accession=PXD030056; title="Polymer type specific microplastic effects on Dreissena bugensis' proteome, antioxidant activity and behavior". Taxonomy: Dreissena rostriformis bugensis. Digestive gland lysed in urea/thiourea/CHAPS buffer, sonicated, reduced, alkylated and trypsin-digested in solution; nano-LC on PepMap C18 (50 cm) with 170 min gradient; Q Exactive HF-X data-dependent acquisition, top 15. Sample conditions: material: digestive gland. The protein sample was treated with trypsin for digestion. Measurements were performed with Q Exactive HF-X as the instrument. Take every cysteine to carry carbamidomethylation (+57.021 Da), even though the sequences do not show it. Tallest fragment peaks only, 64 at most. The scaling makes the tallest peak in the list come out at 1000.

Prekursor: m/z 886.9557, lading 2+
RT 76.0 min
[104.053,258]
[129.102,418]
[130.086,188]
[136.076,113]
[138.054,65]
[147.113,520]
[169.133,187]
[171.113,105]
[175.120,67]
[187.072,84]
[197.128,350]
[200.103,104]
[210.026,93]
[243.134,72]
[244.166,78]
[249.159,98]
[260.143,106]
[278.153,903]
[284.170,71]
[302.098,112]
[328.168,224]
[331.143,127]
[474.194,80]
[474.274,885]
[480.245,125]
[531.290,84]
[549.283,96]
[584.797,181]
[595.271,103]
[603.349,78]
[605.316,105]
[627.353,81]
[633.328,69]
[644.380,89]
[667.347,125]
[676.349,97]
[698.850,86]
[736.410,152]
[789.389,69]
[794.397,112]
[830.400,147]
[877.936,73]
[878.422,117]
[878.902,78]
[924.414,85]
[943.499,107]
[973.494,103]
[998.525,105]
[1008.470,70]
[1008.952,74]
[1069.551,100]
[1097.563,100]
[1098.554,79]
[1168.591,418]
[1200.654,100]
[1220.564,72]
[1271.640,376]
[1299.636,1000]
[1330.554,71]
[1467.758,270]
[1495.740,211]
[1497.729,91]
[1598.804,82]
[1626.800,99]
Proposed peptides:
* GEDATVTRPAVAMPVMK [firm, 98%]
Modified residues: none
Formula: C75H129N21O24S2
Bond coverage: 10 of 16
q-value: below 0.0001
Source protein: methylmalonate-semialdehyde dehydrogenase (CoA acylating) (DPMN_094828, A0A9D4L5R8)
Order not fixed by the main ion series: G1-E2, A4-V6, T7-R8, P9-V11
Assignments:
ion	m/z
y1	147.113
y2	278.153
y4	474.274
y5	605.316
y6	676.349
y9	943.499
y11	1200.654
y14++	736.410
b2	187.072
b3	302.098
b8	830.400
b11	1097.563
b11++	549.283
b12	1168.591
b12++	584.797
b13	1299.636
b14++	698.850
b15	1495.740
b16	1626.800
y1-H2O	129.102
y1-NH3	130.086
y2-H2O	260.143
a13	1271.640
a15	1467.758
a16	1598.804
precursor-H2O++	877.936
PV-CO internal	169.133
AV internal	171.113
PV internal	197.128
MPV internal	328.168
imm M	104.053